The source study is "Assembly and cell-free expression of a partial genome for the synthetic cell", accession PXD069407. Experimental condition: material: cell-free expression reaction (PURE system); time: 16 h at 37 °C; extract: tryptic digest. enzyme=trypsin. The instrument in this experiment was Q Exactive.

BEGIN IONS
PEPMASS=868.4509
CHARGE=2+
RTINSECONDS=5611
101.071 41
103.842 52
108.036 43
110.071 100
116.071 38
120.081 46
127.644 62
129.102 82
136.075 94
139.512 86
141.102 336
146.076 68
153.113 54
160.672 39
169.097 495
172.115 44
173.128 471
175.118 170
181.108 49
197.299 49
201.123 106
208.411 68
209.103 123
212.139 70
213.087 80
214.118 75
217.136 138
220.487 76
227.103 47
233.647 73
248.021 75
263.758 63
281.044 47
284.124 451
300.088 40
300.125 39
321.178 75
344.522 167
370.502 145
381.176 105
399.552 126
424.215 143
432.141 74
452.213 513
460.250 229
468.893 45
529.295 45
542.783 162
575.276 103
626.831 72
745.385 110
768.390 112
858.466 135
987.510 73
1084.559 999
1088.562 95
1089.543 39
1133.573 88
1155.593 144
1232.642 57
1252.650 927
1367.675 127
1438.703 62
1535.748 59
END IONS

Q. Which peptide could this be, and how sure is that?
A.
1. SIPADPAPELGLDTSRP - 0.99

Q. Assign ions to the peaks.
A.
y1: 116.071
PA-CO internal: 141.102
PA internal: 169.097
a2: 173.128
b2: 201.123
DP internal: 213.087
PE internal: 227.103
PAD internal: 284.124
PADP internal: 381.176
PADPA internal: 452.213
y4: 460.250
y10(2+): 542.783
y5: 575.276
y12(2+): 626.831
y7: 745.385
y15(2+): 768.390
y8: 858.466
y9: 987.510
y10: 1084.559
y11: 1155.593
y12: 1252.650
y13: 1367.675
y14: 1438.703
y15: 1535.748